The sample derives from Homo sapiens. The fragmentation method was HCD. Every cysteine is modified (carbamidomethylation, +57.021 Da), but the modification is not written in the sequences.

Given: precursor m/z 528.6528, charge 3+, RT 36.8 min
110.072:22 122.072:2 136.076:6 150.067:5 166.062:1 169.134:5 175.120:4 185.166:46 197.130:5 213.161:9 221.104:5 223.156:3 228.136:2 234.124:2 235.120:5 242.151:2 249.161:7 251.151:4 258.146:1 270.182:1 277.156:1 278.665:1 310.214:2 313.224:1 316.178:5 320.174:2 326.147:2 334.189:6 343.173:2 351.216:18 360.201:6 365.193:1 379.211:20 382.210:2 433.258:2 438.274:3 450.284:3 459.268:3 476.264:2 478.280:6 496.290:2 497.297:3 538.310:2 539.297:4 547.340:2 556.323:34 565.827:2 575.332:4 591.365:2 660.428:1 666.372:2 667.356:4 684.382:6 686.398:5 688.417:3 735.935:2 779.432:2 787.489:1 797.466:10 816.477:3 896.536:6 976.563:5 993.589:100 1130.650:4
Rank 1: IVGAIHPVIQPVGQR (0.99)
Monoisotopic mass: 1582.9307 Da; Intensity explained: 79%; Bond coverage: 12 of 14; From protein: Raftlin-2 (RFTN2, Q52LD8); Precursor neutral mass: 1582.937 Da; Residues whose order the peaks leave open: A4-I5, G13-Q14
Peak assignments: 110.07 [imm H], 169.13 [PV-CO internal], 175.12 [y1+], 185.17 [a2+], 197.13 [PV internal], 213.16 [b2+], 223.16 [IH-CO internal], 228.14 [VGA internal], 235.12 [HP internal], 242.15 [IQ internal], 251.15 [IH internal], 270.18 [b3+], 278.67 [y5++], 310.21 [PVI internal], 334.19 [HPV internal], 343.17 [y3-NH3+], 360.20 [y3+], 379.21 [GAIH internal], 382.21 [QPVG internal], 438.27 [PVIQ internal], 459.27 [y4+], 497.30 [y9++], 539.30 [y5-NH3+], 556.32 [y5+], 565.83 [y10++], 591.37 [b6+], 667.36 [y6-NH3+], 684.38 [y6+], 686.40 [y13++], 688.42 [b7+], 735.94 [y14++], 787.49 [b8+], 797.47 [y7+], 896.54 [y8+], 976.56 [y9-NH3+], 993.59 [y9+], 1130.65 [y10+]